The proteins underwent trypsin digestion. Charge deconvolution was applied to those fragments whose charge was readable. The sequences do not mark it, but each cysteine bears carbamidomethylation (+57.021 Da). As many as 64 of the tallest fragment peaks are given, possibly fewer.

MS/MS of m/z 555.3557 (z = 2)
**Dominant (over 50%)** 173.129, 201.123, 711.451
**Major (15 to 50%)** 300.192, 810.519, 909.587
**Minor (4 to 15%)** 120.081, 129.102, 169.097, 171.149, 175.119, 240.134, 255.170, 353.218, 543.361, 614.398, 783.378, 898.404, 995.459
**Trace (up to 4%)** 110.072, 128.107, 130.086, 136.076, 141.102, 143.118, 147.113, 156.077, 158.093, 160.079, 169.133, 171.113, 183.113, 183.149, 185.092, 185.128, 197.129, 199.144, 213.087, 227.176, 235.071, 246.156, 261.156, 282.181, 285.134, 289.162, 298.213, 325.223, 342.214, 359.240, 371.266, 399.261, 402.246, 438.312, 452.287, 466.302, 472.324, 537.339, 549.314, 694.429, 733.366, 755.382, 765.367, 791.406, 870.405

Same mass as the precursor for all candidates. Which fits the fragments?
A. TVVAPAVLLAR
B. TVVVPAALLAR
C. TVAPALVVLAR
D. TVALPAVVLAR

It is B, TVVVPAALLAR.

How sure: high
Fragment assignments:
- 711.45: y7
- 201.12: b2
- 173.13: a2
- 300.19: b3
- 909.59: y9
- 810.52: y8
- 175.12: y1
- 171.15: VV-28 internal
- 353.22: PAAL internal
- 240.13: PAA internal
- 543.36: y5
- 614.40: y6
- 169.10: PA internal
- 466.30: PAALL internal
- 694.43: y7-17
- 141.10: PA-28 internal
- 282.18: b3-18
- 199.14: VV internal
- 472.32: y4
- 537.34: PAALLA internal
- 359.24: y3
- 246.16: y2
- 158.09: y1-17
- 399.26: b4
- 185.13: AL internal
- 298.21: VVV internal
- 342.21: y3-17
- 197.13: VP internal
- 371.27: a4
- 183.11: b2-18
- 169.13: VP-28 internal
- 227.18: LL internal